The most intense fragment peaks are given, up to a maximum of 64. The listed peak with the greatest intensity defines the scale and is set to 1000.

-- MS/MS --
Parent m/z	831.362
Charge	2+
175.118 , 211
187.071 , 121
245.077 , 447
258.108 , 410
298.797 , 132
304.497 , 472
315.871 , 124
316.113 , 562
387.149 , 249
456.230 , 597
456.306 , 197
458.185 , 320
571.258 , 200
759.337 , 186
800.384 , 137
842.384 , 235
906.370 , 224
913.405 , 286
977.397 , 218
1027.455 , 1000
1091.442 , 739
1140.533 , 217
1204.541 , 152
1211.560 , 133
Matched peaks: y1+ = 175.118, int AD = 187.071, int DE = 245.077, b3+ = 258.108, int ADE = 316.113, b4+ = 387.149, y4+ = 456.230, b5+ = 458.185, y5+ = 571.258, y7+ = 759.337, y8+ = 906.370, y9-CH4SO+ = 913.405, y9+ = 977.397, y10-CH4SO+ = 1027.455, y10+ = 1091.442, y11-CH4SO+ = 1140.533, y11+ = 1204.541
Peptide matches:
1. AADEALNAM[Oxidation]TSN[Deamidated]GSHR (confidence 99%)
Formula: C64H104N22O28S
Intensity explained: 81%
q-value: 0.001
Organism: Homo sapiens
Order taken from the database: A1-D3, T10-S11, G13-H15

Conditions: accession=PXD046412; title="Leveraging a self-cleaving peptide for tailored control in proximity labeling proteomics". The sample originates from Homo sapiens. Conditions of this sample: material: cells; extract: streptavidin pull-down of biotinylated proteins. Proteins were digested with trypsin. Instrument: Q Exactive HF. Peaks come from MaxQuant's processed lists, in which most multiply charged fragments are given as 1+.